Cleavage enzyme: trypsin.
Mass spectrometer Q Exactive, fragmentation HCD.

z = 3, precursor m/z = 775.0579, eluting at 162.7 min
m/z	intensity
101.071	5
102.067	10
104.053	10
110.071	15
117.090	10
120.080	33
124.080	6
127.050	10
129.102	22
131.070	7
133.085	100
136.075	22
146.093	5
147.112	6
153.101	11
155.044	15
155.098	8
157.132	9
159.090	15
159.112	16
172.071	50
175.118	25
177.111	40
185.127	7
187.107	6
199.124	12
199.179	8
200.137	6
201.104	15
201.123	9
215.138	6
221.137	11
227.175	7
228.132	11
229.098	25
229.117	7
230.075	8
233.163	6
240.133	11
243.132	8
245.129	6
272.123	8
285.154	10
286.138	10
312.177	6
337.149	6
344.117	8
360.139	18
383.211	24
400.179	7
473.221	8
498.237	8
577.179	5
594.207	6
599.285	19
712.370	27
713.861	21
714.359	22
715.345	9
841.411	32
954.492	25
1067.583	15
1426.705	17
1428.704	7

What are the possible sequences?
GNLNNDLGVPMMLLELTDAHR - 99%

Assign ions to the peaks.
104.053: imm. M, 110.071: imm. H, 155.044: b_2-NH3, 172.071: b_2, 175.118: y_1, 285.154: b_3, 286.138: internal DLG, 312.177: y_2, 344.117: internal NND, 360.139: internal PMM, 383.211: y_3, 400.179: internal NDLG, 473.221: internal PMML, 498.237: y_4, 599.285: y_5, 712.370: y_6, 713.861: y_12++, 714.359: y_12++ isotope, 715.345: internal PMMLLE, 841.411: y_7, 954.492: y_8, 1067.583: y_9, 1426.705: y_12

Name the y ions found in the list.
y1, y2, y3, y4, y5, y6, y7, y8, y9 and y12.

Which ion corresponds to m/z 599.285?
The m/z 599.285 peak is y_5, meaning the last 5 residues (TDAHR), charge 1+.

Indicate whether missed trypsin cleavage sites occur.
None.